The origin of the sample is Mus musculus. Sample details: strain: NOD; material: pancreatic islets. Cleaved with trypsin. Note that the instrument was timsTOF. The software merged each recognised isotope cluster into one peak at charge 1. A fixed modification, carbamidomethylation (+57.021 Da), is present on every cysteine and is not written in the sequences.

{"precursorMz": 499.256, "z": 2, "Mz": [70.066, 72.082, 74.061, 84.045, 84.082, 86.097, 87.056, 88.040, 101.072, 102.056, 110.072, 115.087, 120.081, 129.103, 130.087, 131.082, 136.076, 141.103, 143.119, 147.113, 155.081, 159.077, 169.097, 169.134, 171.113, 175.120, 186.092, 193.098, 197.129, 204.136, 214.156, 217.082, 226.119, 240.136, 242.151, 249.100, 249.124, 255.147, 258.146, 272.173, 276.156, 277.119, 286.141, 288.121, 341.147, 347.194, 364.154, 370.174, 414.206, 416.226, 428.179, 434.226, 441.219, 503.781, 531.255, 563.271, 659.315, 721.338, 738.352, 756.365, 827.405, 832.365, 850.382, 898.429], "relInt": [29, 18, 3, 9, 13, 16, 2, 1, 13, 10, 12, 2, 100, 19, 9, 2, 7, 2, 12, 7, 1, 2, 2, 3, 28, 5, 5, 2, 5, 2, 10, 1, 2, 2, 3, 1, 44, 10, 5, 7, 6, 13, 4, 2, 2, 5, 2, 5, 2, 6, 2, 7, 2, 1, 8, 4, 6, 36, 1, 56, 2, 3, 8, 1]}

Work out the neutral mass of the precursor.
Evaluating 2 × (m/z − 1.00728) gives 996.497 Da.

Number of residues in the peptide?
10 residues long.

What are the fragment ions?
* 756.365 = y7
* 70.066 = immonium P
* 171.113 = b2
* 72.082 = immonium V
* 101.072 = immonium Q
* 143.119 = a2
* 214.156 = a3
* 255.147 = y2-NH3
* 84.045 = immonium Q-NH3
* 531.255 = y5
* 272.173 = y2
* 659.315 = y6
* 416.226 = y4
* 175.120 = y1
* 370.174 = y7-NH3 2+
* 242.151 = b3
* 414.206 = y8 2+
* 827.405 = y8
* 341.147 = int. PQD
* 240.136 = int. AAP
* 88.040 = immonium D
* 738.352 = y7-H2O

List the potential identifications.
VAAPQDGSPR
Reliability: confident, 99%

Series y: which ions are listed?
y1, y2, y4, y5, y6, y7 and y8.

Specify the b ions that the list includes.
b2 and b3.